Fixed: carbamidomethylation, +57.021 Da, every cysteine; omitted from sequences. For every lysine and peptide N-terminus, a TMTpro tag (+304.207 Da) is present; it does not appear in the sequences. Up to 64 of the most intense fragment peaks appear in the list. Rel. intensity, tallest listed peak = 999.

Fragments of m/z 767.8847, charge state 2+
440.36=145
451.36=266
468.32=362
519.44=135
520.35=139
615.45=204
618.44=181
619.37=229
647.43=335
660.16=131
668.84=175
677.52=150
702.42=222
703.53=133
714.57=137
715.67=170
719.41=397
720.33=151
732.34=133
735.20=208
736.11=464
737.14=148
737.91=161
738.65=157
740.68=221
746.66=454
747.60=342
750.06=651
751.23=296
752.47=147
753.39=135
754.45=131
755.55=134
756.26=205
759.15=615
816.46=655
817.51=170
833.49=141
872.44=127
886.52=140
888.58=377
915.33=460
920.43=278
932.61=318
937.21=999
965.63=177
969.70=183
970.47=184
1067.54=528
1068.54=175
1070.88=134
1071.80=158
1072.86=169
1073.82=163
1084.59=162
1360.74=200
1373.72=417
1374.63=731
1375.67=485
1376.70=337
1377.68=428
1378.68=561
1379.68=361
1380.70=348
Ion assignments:
816.46 → b4
759.15 → prec-H2O++
1067.54 → y9
719.41 → y6
468.32 → b1
920.43 → y8
451.36 → y3
702.42 → b3
615.45 → b2
1360.74 → b9
970.47 → b6
1068.54 → y9 13C
817.51 → b4 13C
1084.59 → b7
720.33 → y6 13C
440.36 → a1
833.49 → y7
703.53 → b3 13C
Top candidate: YFSNPGNFER
Match confidence: 0.99
Other contenders: -
Theoretical neutral mass: 1533.7537 Da; Bond coverage: 7 of 9; Source protein: RAB11-binding protein RELCH (Relch, A0A8I5ZRA1); Position in protein: 130-139; Precursor neutral mass: 1533.755 Da; Cleavage: one end was not made by the enzyme

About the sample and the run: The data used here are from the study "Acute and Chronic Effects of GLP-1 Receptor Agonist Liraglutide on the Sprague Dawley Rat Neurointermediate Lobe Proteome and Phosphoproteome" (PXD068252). The sample was sourced from Rattus norvegicus. The proteins underwent trypsin digestion. The peptide ions were fragmented by CID; the mass spectrometer was Orbitrap Fusion Lumos. MS2 resolution: low (0.5 m/z tolerance).